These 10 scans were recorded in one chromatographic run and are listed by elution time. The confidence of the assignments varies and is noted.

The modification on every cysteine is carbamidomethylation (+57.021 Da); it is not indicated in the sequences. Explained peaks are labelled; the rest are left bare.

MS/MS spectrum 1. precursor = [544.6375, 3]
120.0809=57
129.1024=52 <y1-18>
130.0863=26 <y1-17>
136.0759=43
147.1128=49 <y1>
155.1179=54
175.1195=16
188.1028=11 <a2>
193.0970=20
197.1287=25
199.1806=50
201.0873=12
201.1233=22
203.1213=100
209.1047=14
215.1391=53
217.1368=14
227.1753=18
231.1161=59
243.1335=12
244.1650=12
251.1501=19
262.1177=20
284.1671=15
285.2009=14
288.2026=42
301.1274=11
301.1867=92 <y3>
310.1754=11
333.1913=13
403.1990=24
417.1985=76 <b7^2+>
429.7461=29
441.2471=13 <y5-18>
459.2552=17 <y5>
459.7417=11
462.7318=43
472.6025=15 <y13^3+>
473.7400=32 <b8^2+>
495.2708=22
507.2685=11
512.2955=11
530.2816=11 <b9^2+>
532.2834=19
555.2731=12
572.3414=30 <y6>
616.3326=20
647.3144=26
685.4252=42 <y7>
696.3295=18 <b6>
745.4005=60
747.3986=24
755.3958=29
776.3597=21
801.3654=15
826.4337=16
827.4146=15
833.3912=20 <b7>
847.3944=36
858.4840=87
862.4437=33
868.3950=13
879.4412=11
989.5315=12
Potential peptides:
1. NTHLTEHIIIGTPGK as its M+1 isotope (prob. 99%)
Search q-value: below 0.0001; Protein's organism: Psylliodes chrysocephalus

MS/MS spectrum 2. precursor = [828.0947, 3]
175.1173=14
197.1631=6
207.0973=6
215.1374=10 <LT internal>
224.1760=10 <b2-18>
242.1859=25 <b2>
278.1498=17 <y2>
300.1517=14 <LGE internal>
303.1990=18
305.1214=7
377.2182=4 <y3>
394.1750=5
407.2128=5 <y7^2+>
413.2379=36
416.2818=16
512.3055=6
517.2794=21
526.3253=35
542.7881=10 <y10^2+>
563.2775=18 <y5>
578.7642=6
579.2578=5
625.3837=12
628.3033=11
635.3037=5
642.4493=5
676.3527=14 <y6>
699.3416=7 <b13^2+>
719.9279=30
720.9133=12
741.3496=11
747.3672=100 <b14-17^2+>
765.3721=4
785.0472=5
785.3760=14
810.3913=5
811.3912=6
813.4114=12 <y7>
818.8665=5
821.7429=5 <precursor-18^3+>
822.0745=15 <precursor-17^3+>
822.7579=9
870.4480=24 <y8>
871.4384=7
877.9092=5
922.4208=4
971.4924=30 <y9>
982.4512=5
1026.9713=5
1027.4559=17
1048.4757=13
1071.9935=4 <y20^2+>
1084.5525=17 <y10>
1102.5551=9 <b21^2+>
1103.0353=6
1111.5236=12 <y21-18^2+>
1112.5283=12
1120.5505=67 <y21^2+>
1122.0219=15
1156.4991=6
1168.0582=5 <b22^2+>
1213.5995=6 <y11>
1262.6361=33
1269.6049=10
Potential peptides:
1. KLPGDKENEGSLELTGHLGEVMK as its M+1 isotope (prob. 90%)
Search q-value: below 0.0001; Protein's organism: Psylliodes chrysocephalus

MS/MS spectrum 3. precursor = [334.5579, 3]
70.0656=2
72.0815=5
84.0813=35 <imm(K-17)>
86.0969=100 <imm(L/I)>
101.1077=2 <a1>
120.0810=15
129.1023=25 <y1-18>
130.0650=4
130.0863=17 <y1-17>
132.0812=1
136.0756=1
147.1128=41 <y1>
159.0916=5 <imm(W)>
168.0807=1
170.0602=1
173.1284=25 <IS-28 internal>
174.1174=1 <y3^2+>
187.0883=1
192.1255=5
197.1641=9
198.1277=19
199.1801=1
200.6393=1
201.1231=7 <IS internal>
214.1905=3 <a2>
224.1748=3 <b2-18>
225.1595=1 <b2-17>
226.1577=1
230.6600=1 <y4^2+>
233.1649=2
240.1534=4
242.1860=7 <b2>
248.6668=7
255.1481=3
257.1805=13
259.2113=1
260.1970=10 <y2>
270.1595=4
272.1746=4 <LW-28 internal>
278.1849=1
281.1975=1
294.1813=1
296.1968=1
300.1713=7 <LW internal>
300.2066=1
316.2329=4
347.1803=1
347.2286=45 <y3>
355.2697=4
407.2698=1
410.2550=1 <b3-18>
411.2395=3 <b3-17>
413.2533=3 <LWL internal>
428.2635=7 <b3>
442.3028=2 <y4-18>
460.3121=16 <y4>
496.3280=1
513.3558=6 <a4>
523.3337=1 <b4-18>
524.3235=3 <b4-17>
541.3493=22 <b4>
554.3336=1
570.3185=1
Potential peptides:
1. KLWLISLK as its M+1 isotope (prob. 99%)
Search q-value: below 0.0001; Protein's organism: Psylliodes chrysocephalus

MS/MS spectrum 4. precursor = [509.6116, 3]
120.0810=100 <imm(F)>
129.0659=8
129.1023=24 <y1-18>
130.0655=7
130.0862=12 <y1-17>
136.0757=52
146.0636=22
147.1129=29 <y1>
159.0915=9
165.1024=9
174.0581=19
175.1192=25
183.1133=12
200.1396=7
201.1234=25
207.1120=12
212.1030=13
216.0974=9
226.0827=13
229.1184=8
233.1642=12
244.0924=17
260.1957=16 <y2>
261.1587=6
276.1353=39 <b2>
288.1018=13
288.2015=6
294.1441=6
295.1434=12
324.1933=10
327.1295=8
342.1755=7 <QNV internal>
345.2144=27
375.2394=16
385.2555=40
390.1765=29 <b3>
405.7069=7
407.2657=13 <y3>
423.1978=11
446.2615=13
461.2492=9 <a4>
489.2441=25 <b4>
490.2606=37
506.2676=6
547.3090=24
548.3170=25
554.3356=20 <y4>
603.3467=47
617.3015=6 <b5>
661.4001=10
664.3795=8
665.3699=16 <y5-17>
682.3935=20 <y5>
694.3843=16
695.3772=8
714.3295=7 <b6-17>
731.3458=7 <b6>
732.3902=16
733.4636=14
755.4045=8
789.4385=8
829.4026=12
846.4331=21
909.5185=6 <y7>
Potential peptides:
1. FQNVQNIQFFIK as its M+1 isotope (prob. 99%)
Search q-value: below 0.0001; Protein's organism: Psylliodes chrysocephalus

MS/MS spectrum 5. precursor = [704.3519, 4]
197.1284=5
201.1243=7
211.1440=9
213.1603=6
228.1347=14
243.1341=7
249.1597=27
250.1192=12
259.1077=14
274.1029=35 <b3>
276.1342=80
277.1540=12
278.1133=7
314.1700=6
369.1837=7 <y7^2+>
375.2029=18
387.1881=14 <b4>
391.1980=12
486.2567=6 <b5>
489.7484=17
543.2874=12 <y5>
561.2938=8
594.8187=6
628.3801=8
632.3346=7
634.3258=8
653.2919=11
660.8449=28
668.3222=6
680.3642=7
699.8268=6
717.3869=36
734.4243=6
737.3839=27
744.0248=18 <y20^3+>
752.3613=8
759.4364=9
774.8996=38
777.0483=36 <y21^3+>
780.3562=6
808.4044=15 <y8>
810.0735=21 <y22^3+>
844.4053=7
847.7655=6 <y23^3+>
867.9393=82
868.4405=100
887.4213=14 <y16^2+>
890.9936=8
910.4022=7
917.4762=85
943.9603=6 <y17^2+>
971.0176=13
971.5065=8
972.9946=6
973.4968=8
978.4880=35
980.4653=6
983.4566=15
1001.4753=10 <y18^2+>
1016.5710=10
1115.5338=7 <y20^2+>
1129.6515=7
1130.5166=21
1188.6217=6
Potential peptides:
1. SGELVVDIDLSKETDEYLAGHTID[-18.0106]GR (prob. 30%)
2. SGELVVDIDLSKETDEYLAGHT[-18.0106]IDGR (prob. 5%)
3. another sequence or form (prob. 65%)

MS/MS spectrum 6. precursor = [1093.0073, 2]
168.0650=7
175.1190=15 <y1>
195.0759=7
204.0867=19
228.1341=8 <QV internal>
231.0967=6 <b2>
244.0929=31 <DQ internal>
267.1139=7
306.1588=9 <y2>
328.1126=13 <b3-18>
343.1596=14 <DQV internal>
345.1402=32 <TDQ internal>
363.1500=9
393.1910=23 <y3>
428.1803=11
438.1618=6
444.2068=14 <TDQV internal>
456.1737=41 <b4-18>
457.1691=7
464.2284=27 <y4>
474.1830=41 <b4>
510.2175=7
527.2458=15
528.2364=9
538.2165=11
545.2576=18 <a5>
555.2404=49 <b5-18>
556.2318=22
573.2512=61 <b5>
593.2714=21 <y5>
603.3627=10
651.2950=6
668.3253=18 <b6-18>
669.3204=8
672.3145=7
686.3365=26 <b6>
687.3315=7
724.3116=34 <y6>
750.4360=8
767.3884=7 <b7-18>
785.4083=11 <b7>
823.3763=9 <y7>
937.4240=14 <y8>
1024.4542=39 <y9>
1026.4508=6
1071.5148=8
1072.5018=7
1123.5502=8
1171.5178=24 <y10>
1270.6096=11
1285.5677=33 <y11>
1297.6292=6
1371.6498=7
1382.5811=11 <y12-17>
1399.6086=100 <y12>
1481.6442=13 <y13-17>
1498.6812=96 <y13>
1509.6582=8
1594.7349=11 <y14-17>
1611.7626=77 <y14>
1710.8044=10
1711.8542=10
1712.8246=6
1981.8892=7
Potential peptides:
1. ETDQVIVNNFSNVMEASMR as its M+1 isotope (prob. 99%)
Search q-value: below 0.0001; Protein's organism: Psylliodes chrysocephalus

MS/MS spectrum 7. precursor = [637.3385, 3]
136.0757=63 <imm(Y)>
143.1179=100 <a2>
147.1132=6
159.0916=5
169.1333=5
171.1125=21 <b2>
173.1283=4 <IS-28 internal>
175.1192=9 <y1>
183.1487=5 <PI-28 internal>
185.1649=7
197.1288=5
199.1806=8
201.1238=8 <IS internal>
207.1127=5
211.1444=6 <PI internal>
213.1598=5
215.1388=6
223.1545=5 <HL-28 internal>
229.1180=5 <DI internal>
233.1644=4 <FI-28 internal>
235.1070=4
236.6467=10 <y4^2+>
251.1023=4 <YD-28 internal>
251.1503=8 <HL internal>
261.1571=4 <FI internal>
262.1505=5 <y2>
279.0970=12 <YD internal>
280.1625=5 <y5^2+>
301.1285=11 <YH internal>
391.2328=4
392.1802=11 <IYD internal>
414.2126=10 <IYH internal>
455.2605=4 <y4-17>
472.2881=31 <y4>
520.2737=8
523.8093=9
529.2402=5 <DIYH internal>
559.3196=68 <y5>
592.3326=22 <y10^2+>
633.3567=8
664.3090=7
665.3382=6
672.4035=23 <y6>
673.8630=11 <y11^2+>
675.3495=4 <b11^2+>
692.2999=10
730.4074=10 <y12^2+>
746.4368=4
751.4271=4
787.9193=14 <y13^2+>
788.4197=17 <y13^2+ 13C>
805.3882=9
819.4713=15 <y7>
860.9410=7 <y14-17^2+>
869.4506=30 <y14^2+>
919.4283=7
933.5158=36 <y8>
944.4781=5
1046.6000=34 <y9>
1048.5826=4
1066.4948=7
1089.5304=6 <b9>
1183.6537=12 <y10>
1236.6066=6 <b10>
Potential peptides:
1. GIYDIYHLNFISPISR as its M+2 isotope (prob. 99%)
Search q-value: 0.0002; Protein's organism: Psylliodes chrysocephalus

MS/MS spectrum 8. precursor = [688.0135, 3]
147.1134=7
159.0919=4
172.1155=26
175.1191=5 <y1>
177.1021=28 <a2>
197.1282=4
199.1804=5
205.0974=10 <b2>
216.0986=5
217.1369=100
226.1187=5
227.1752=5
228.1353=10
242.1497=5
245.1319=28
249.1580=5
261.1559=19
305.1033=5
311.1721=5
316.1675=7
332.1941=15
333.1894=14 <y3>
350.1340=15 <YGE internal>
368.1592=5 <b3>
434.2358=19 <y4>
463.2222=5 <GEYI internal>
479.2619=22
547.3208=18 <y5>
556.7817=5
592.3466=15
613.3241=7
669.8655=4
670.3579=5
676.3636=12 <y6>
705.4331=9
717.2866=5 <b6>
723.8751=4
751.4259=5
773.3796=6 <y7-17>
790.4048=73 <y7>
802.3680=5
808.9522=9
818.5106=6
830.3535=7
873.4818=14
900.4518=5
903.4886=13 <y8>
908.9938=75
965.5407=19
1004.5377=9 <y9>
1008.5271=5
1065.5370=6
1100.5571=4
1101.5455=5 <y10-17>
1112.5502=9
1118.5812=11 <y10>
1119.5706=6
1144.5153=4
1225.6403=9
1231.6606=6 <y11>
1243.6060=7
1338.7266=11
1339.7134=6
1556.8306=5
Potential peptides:
1. GFYGEYILNTINELTGTR as its M+1 isotope (prob. 99%)
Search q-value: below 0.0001; Protein's organism: Psylliodes chrysocephalus

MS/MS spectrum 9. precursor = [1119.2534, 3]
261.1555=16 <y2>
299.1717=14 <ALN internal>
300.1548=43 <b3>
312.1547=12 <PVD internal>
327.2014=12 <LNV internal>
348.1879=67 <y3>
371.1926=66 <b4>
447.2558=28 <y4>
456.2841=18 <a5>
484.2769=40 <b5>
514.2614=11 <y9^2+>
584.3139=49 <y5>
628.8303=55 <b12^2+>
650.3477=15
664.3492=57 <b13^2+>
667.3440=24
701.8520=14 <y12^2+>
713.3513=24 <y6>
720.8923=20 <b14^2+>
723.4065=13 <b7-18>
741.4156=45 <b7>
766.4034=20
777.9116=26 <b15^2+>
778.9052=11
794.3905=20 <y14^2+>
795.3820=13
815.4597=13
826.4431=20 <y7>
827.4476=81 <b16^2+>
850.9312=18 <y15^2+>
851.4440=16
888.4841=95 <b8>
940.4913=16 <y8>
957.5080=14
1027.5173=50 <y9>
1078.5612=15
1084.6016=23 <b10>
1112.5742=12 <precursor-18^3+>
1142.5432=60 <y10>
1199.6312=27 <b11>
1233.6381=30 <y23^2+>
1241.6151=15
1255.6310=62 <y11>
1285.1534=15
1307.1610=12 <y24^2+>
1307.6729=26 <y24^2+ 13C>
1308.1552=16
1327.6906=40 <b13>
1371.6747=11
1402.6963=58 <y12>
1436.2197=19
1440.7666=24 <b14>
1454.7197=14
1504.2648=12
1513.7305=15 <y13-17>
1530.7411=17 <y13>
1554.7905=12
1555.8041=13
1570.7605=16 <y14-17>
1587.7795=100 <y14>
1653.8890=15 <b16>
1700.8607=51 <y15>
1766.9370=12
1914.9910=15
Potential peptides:
1. ALDALKEFPVDGALNVLGQFLDSNLEHVSNK as its M+2 isotope (prob. 99%)
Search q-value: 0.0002; Protein's organism: Psylliodes chrysocephalus

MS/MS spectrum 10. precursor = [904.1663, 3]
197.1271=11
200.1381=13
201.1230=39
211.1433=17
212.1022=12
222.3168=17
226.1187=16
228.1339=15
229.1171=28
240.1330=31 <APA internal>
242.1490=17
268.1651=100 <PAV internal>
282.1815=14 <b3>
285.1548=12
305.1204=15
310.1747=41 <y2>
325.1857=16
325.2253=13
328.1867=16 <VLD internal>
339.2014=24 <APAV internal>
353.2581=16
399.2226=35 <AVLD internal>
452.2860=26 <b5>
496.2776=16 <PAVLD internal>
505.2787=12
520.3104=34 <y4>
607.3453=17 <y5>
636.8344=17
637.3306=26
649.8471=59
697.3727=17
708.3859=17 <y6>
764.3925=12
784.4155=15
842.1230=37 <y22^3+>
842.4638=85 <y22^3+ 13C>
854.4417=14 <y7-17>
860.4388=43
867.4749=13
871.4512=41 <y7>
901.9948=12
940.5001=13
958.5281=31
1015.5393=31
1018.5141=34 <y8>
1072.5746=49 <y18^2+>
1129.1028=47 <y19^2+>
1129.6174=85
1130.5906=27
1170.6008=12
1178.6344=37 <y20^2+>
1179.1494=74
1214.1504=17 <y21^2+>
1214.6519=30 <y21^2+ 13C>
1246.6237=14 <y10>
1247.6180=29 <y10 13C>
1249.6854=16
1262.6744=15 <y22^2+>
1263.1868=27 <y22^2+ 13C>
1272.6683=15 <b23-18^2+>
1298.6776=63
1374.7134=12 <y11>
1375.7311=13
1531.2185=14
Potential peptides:
1. IAPAVLDNINSLIKDLFYTSPIYK as its M+2 isotope (prob. 95%)
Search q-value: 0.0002; Protein's organism: Psylliodes chrysocephalus

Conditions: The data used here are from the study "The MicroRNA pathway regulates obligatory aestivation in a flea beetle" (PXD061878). Sample organism: Psylliodes chrysocephalus. Conditions of this sample: material: whole body, adult females (pool of 4). The protease used was trypsin. Fragmentation was carried out by HCD, with Q Exactive as the instrument.